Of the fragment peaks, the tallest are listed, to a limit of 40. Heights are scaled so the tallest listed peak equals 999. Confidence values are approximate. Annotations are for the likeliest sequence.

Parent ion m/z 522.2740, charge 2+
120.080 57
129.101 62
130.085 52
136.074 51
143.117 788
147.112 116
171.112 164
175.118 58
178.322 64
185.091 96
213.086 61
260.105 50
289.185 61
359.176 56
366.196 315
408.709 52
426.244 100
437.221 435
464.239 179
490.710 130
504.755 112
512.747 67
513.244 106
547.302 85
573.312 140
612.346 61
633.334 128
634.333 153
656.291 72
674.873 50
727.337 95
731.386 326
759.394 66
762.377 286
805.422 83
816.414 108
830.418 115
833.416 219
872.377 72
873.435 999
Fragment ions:
- 120.080: imm. F
- 129.101: y1-H2O
- 130.085: y1-NH3
- 143.117: a2
- 147.112: y1
- 171.112: b2
- 289.185: y3
- 408.709: y7++
- 426.244: y4
- 437.221: y8++
- 573.312: y5
- 759.394: y6
- 816.414: y7
- 873.435: y8
ID: GIGGWFHAAK
Reliability: 99%
Mods: none | Chemical formula: C50H70N14O11 | Monoisotopic mass: 1042.5348 Da | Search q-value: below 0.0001 | Measured neutral mass: 1042.533 Da

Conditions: The study covers Yarrowia lipolytica and Rhodotorula toruloides. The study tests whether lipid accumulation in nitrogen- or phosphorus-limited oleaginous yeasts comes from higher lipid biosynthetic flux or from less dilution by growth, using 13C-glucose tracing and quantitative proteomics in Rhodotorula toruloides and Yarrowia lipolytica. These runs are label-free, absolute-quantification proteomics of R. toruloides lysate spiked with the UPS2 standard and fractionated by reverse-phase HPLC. The sample: strain: IFO0880; material: cells; method: label-free data-dependent acquisition, Orbitrap Fusion Lumos. Peptides were generated by digestion with trypsin. How were the ions fragmented? By HCD.